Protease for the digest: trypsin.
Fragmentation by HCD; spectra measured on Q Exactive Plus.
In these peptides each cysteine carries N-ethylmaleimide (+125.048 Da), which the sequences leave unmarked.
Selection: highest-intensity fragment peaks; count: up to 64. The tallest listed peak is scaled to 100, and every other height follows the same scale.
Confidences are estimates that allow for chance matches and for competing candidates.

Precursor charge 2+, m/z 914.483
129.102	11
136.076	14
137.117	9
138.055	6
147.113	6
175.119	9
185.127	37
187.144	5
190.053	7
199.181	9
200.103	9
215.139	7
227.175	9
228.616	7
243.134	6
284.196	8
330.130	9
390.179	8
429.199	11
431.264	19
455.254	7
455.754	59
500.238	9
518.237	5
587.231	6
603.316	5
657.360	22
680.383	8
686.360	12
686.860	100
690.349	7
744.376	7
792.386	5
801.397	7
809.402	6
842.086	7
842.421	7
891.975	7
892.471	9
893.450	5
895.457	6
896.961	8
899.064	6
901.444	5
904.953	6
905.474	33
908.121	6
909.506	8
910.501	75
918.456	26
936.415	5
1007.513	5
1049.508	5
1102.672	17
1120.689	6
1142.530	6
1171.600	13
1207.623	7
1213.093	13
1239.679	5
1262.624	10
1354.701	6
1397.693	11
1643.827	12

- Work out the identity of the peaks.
  185.13  y1
199.18  a2
227.18  b2
284.20  y2
431.26  y3
455.75  y7++
603.32  b5
657.36  y5
686.86  y11++
690.35  b6
744.38  y12++
792.39  y13-H2O++
801.40  y13++
905.47  prec-H2O++
910.50  y7
918.46  b8
1007.51  y8-H2O
1171.60  b10
1207.62  y10-H2O
1354.70  y11-H2O
1397.69  b12
1643.83  b14

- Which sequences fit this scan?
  {"LLNDFSLDSR[Label:13C(6)15N(4)]PEFVR[Label:13C(6)15N(4)]": "99%"}

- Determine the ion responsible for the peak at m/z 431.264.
  Peak at m/z 431.264, assigned y3: the last 3 residues (FVR), charge 1+.

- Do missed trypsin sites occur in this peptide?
  Count: 0.

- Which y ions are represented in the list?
  y1, y2, y3, y5, y7, y11, y12 and y13.

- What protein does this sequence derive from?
  Molybdenum cofactor synthesis protein cinnamon (cin, P39205), residues 522 to 536; it is shared, with other genes numbering 1.